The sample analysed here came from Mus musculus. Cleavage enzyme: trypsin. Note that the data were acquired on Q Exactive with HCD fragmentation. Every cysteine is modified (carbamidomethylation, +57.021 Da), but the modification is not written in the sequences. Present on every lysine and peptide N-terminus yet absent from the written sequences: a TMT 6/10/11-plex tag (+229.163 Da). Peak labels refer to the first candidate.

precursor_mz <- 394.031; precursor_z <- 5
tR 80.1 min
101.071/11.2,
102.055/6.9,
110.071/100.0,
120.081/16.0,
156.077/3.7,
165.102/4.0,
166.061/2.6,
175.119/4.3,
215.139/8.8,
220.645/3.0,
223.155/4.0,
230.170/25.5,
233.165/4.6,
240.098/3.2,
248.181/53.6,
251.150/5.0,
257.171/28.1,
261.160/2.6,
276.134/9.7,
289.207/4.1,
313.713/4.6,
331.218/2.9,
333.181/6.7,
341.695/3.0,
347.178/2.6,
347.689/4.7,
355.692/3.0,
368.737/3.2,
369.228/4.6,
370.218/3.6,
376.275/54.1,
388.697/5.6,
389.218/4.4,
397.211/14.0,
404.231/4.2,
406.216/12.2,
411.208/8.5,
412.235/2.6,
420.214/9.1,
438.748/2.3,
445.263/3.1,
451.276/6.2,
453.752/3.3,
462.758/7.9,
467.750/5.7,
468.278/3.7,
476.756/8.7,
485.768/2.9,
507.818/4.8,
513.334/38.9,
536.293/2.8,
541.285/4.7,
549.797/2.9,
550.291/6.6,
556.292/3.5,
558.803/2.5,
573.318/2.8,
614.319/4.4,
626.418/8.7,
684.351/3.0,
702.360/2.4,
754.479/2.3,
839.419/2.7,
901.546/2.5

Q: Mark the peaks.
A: {"immonium Q": 101.071, "immonium E": 102.055, "immonium H": 110.071, "immonium F": 120.081, "internal HL-28": 223.155, "tag ion": 230.170, "internal LF-28": 233.165, "internal HL": 251.150, "y2^2+": 257.171, "internal LF": 261.160, "internal FQ": 276.134, "y3^2+": 313.713, "y4-17^2+": 369.228, "y1": 376.275, "internal LFQ": 389.218, "y5^2+": 451.276, "b6-18^2+": 467.750, "b6^2+": 476.756, "y6^2+": 507.818, "y2": 513.334, "y3": 626.418, "y4": 754.479, "y5": 901.546}

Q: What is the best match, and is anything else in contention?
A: {"IEQSQHLFQIHK": 0.99}

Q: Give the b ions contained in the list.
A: b6.

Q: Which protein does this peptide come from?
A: Arfaptin-1 (Arfip1, G5E8V9), residues 290 to 301; it is shared, with other genes numbering 1.

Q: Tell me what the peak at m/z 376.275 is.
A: The peak at m/z 376.275 is assigned to y1, which represents the last residue (K), charge 1+.